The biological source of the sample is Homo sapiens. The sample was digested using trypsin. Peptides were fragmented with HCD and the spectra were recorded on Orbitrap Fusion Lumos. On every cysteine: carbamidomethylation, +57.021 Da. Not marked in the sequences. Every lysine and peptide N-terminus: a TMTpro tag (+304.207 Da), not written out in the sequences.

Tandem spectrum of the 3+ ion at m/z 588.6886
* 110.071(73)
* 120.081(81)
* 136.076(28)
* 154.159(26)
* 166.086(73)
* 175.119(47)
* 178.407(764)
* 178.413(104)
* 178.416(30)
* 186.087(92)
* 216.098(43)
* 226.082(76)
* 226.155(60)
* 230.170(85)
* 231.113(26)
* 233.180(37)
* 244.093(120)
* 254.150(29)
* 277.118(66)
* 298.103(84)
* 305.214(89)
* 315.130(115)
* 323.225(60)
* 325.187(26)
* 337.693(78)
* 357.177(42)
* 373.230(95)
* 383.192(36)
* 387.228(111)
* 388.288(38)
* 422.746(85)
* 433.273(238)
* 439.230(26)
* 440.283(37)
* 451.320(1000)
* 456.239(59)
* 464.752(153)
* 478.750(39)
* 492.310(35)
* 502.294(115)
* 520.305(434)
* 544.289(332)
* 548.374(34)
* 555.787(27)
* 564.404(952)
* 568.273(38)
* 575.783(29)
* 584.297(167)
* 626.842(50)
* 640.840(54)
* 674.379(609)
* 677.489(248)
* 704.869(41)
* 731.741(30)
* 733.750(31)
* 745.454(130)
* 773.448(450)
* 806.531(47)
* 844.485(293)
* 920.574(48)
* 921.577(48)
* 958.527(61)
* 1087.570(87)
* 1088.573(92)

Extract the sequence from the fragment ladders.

Converting the precursor at m/z 588.6886 (3+) to neutral mass gives 1763.044 Da.

For the y series, read from the C-terminus and start from water plus a proton (19.018):
y1 451.320: +432.302 = K(+304.21)
y2 564.404: +113.084 = L/I
y3 677.489: +113.085 = L/I
y4 806.531: +129.042 = E
y5 920.574: +114.043 = N
Last y -> MH+ (whole peptide): 843.48 = a gap, not read here

b-ion series, N-terminus onward, starting at 1.007 (a proton):
b1 433.273: +432.266 = Q with the terminal +304.21
b2 520.305: +87.032 = S
b4 674.379: +154.074 = a gap that fits G + P (order open)
b5 773.448: +99.069 = V
b6 844.485: +71.037 = A
b7 958.527: +114.042 = N
b8 1087.570: +129.043 = E
From the last b ion to the whole peptide (MH+ - H2O): 658.47 = a gap, not read here

What the steps support is QS[154.074 Da]VANELLK; they leave the rest open. I and L are not distinguished.

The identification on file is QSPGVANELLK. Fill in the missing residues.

PG weighs 154.074, for the gap of 154.074.
The peptide's calculated mass is 1763.044 Da.

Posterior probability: 99%
Marked peaks:
y1 451.320
y2 564.404
b4 674.379
b5 773.448
b2 520.305
b6 844.485
y3 677.489
b1 433.273
a5 745.454
int. NE 244.093
b2-H2O 502.294
int. ANE 315.130
b8 13C 1088.573
int. AN 186.087
whole tag 305.214
b8 1087.570
int. NE-H2O 226.082
b7 958.527
y5 13C 921.577
y5 920.574
y4 806.531
int. NE-CO 216.098
int. NEL 357.177
int. PGVANE 568.273
a2 492.310
int. PGV 254.150
int. PGVA 325.187
int. PGVAN 439.230